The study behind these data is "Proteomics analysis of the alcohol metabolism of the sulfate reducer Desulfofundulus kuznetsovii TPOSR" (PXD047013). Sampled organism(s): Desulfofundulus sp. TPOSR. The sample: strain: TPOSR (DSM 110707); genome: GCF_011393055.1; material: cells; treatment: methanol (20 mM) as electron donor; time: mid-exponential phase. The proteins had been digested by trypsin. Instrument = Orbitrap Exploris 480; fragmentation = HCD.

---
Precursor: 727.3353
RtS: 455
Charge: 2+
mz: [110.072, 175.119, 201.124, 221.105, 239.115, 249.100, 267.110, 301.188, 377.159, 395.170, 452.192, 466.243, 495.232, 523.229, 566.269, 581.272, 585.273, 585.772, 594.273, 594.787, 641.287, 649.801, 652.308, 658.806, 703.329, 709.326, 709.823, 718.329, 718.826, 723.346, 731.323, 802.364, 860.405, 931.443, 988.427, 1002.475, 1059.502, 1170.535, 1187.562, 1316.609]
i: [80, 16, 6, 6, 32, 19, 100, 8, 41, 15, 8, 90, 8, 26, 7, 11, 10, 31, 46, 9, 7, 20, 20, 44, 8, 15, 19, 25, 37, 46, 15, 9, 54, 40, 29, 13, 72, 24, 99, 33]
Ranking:
1. HEQGAAHAADGYAR 99%
PTMs: none; Molecular formula: C60H88N22O21; Matched intensity: 90%; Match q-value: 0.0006; Order taken from the database: G11-A13
Explained peaks: {"110.072": "imm H", "175.119": "y1+", "239.115": "a2+", "249.100": "b2-H2O+", "267.110": "b2+", "377.159": "b3-H2O+", "395.170": "b3+", "452.192": "b4+", "466.243": "y4+", "495.232": "a5+", "523.229": "b5+", "581.272": "y5+", "585.273": "y12-H2O++", "585.772": "y12-NH3++", "649.801": "y13-H2O++", "652.308": "y6+", "658.806": "y13++", "703.329": "a7+", "718.329": "p-H2O++", "718.826": "p-NH3++", "723.346": "y7+", "731.323": "b7+", "802.364": "b8+", "860.405": "y8+", "931.443": "y9+", "988.427": "b10+", "1002.475": "y10+", "1059.502": "y11+", "1170.535": "y12-NH3+", "1187.562": "y12+", "1316.609": "y13+"}